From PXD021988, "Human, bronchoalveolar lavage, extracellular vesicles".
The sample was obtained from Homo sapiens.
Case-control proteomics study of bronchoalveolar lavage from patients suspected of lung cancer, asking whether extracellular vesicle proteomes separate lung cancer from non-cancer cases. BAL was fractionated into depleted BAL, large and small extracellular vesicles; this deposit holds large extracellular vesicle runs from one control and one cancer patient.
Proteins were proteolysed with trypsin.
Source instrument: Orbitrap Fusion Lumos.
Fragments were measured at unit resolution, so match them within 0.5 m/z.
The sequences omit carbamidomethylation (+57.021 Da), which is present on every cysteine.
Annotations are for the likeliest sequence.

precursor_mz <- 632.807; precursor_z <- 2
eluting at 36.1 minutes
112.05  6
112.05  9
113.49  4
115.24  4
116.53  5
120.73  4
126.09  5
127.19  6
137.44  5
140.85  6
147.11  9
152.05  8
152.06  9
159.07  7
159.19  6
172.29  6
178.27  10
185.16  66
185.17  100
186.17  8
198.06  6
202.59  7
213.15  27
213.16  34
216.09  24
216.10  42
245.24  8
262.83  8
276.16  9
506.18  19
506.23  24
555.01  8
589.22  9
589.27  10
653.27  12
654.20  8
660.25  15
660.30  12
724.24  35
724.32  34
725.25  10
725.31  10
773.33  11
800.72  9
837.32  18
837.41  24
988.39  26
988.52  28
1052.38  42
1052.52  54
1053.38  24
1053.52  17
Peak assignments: 147.11: y_1 +K; 276.16: y_2 +E; 506.23: y_4 +N[+0.9840]D; 653.27: y_5 +M[+15.9949]; 724.24: y_6 +A; 837.41: y_7 +I; 1052.52: y_9 +SQ; 213.16: b_2 +VI; 185.17: a_2; 1053.38: y_9 isotope
Top hit: VISQIAM[+15.9949]N[+0.9840]DEK
Confidence: 0.95
Also possible: none close
PTMs: oxidation on M7 and deamidation on N8
Formula: C52H89N13O21S
Bonds covered: 7 of 10
Source protein: Sodium-dependent phosphate transport protein 2B (SLC34A2, O95436)
Taxon: Homo sapiens
Neutral mass: 1263.599 Da
Residues the ladder does not order: V1-I2, S3-Q4, N8-D9